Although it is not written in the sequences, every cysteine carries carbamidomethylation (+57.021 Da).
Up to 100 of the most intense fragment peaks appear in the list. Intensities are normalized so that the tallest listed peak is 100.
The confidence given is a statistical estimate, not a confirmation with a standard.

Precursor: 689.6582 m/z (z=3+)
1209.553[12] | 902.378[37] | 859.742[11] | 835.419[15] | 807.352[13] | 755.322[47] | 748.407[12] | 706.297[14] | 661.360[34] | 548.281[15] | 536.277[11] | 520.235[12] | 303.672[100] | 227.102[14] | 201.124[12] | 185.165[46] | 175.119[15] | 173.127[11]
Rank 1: DRLYISSQTTFGSDDFSK, probability 90%
Molecular formula: C90H135N23O33
Calculated monoisotopic mass: 2065.9593 Da
Mass error: -3.1 ppm
Intensity explained: 37%
Order taken from the database: D1-Y4, Q8-T10, G12-K18
What each peak is: y7 at 755.322; y8 at 902.378; b4 at 548.281; b5 at 661.360; b6 at 748.407; b7 at 835.419

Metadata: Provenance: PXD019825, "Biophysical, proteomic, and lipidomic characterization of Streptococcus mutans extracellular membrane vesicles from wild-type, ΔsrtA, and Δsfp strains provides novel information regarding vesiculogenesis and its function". Origin (species): Streptococcus mutans serotype C. Sample conditions: material: cytoplasmic membrane; medium: Terleckyj defined medium; genotype: wild type. The digestion used trypsin. Tandem mass spectra were obtained on Q Exactive HF.